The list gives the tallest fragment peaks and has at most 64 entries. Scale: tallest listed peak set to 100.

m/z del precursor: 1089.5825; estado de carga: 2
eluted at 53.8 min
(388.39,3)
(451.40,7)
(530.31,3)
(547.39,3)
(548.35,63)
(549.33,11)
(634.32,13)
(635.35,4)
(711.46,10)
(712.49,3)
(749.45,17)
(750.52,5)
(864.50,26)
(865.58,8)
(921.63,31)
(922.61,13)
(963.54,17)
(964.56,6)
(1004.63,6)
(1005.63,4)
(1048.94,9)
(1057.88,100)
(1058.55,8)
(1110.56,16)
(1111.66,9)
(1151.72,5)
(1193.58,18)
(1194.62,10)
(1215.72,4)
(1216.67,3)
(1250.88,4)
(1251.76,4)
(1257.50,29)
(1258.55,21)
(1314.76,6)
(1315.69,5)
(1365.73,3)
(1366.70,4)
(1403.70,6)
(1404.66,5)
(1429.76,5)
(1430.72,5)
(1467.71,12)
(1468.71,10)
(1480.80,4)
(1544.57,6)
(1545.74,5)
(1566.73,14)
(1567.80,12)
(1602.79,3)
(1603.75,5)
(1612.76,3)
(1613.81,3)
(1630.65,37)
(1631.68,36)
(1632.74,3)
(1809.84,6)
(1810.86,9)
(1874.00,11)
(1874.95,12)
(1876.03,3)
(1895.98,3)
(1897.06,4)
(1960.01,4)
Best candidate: [+304.2054]-TLDDDVFM[+15.9949]PLYPK[+304.2054] [firm, 99%]
PTMs: an iTRAQ 8-plex tag on the N-terminus, oxidation on M8 and an iTRAQ 8-plex tag on K13
Molecular formula: C86[13C]14H156N20[15N]2O29S
Intensity explained: 61%
Backbone bonds with an ion: 9 of 12
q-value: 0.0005
From protein: PAX3 and PAX7 binding protein 1 (Paxbp1, D4A8C8)
Protein positions: 755-767
Measured neutral mass: 2177.150 Da
Ions assigned:
ion	m/z
y2	548.35
b11	1630.65
b11 M+1	1631.68
y5	921.63
b8	1257.50
b5	864.50
b8 M+1	1258.55
b4	749.45
b6	963.54
b7	1110.56
b3	634.32
y5 M+1	922.61
b10	1467.71
y2 M+1	549.33
y3	711.46
b10 M+1	1468.71
b7 M+1	1111.66
b5 M+1	865.58
y1	451.40
b6 M+1	964.56
y8	1314.76
y9	1429.76
y8 M+1	1315.69
b4 M+1	750.52
y9 M+1	1430.72
b3 M+1	635.35
y7	1215.72
b11-H2O	1612.76
b11-H2O M+1	1613.81
y7 M+1	1216.67
a11	1602.79
y2-H2O	530.31
y3 M+1	712.49

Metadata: The origin of the sample is Rattus rattus. Experimental condition: material: INS-1E insulinoma cells; strain: INS-1E. Proteins were proteolysed with trypsin. The instrument was LTQ Orbitrap Velos, and the fragmentation method was CID. Fragments were measured at unit resolution, so match them within 0.5 m/z.